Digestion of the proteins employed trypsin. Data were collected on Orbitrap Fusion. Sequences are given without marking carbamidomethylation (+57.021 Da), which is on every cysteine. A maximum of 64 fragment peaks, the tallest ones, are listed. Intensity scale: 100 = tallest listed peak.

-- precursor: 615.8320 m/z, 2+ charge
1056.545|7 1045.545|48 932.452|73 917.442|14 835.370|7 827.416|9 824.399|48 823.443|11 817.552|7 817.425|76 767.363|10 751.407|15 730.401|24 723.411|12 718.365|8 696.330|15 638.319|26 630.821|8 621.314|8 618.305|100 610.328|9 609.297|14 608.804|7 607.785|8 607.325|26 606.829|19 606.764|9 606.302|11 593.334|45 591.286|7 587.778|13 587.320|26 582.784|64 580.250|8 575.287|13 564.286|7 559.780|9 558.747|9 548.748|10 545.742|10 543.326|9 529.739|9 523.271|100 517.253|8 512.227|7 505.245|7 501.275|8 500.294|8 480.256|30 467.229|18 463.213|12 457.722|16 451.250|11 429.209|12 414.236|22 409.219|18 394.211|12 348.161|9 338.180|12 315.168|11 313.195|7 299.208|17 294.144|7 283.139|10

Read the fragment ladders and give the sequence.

The neutral mass of the precursor (m/z 615.8320, 2+) is 1229.649 Da.

We read the y series from the C-terminus, starting from water plus a proton (19.018):
y2 338.180: +319.162 = possibly R + Y (order not shown)
y3 409.219: +71.039 = A
y4 480.256: +71.037 = A
y5 593.334: +113.078 = L/I
y6 730.401: +137.067 = H
y7 817.425: +87.024 = S
y8 932.452: +115.027 = D
y9 1045.545: +113.093 = L/I
The gap from the last y ion to the whole peptide (MH+) is 185.11, which corresponds to possibly G + K (order not shown)

Reading the b ions from the N-terminus, with a proton (1.007) as the start:
b(n) 299.208: +298.201 = an unresolved gap
b(n) 414.236: +115.028 = D
b(n) 501.275: +87.039 = S
b(n) 638.319: +137.044 = H
b(n) 751.407: +113.088 = L/I
b(n) 1056.545: +305.138 = an unresolved gap
From the last b ion to the whole peptide (MH+ - H2O): 156.10 = R

The complement of y 338.180 lies 163.06 from b 1056.545: Y

That gives <185.11>LDSHLAAYR; these steps do not settle the rest. L is written for L/I.

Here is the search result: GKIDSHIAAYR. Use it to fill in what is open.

185.11 Da is GK, whose residues add up to 185.116.
The peptide's calculated mass is 1229.652 Da.

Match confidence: 99%
Peak assignments:
b3 299.208
y2 338.180
y3 409.219
b4 414.236
y8-H2O++ 457.722
y4 480.256
b5 501.275
y9++ 523.271
y10++ 587.320
y5 593.334
parent-H2O++ 606.829
parent-NH3++ 607.325
a6 610.328
b6 638.319
a7 723.411
y6 730.401
b7 751.407
y7 817.425
y8 932.452
y9 1045.545
b10 1056.545